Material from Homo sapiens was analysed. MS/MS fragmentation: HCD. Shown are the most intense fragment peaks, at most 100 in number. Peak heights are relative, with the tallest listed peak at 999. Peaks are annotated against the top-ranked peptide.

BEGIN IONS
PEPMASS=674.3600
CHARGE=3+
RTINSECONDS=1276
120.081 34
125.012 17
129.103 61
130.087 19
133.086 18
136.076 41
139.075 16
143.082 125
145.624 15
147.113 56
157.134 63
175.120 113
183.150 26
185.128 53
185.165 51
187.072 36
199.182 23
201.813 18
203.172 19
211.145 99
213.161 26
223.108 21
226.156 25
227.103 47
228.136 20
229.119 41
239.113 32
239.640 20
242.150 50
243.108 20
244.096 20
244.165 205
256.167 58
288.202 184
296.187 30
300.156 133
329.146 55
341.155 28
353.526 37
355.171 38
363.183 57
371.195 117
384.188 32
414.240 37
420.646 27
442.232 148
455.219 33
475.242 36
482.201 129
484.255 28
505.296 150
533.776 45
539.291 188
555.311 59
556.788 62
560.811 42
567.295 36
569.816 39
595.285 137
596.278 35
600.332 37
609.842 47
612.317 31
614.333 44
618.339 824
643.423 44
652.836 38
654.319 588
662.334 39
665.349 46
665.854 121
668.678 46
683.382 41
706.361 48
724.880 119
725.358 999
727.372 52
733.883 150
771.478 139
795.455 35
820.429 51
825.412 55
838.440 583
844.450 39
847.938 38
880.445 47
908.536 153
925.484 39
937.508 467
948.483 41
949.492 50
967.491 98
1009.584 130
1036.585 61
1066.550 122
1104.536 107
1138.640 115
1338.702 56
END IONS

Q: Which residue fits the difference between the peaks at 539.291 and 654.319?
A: The two peaks differ by 115.028; this matches asparagine (N) with deamidation, residue mass 115.027.

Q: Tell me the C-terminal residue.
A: Lysine, i.e. K.

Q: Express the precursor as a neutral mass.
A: By the relation M = (m/z − 1.00728) × 3, M is 2020.058 Da.

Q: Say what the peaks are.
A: 725.358 y(7), 654.319 y(6), 838.440 y(8), 937.508 y(9), 244.165 y(2), 539.291 y(5), 733.883 y(15)++, 300.156 int IAN[Deamidated], 724.880 y(15)-H2O++, 967.491 b(10)-H2O, 157.134 a(2), 129.103 y(1)-H2O, 1036.585 y(10), 363.183 y(7)++, 1338.702 y(14), 147.113 y(1), 185.128 b(2), 820.429 y(8)-H2O, 185.165 int VI-CO, 242.150 int LQ, 683.382 b(6), 187.072 int AN[Deamidated], 239.113 int TH, 213.161 int VI, 226.156 y(2)-H2O, 243.108 int QGG, 130.087 y(1)-NH3

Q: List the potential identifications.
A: ALWALQGGTSVVIAN[Deamidated]GTHPK
Certainty: very likely, 90%
Next best: none

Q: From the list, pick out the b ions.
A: b2 and b6.